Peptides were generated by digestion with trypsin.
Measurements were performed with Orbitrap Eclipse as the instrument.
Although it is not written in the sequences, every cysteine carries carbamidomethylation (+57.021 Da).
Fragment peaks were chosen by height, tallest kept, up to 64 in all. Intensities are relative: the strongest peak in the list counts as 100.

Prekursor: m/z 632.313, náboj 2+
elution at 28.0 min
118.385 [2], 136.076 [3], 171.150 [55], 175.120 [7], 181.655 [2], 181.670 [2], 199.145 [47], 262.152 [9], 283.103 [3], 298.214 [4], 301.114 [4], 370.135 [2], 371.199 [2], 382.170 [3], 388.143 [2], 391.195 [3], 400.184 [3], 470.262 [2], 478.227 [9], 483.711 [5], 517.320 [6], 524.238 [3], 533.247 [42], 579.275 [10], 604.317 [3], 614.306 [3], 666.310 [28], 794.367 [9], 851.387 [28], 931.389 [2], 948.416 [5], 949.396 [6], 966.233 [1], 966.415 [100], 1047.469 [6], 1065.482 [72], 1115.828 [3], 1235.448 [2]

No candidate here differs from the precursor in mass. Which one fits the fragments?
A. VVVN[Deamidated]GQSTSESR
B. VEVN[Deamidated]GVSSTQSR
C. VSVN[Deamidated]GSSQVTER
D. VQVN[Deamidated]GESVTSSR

Answer: A

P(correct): 99%
Ion assignments: 175.12 = y1 | 262.15 = y2 | 391.20 = y3 | 478.23 = y4 | 579.28 = y5 | 666.31 = y6 | 794.37 = y7 | 851.39 = y8 | 966.42 = y9 | 483.71 = y9²⁺ | 1065.48 = y10 | 533.25 = y10²⁺ | 199.15 = b2 | 298.21 = b3 | 470.26 = b5 | 949.40 = y9-NH3 | 1047.47 = y10-H2O | 524.24 = y10-H2O²⁺ | 171.15 = a2 | 301.11 = int. N[Deamidated]GQ | 400.18 = int. VN[Deamidated]GQ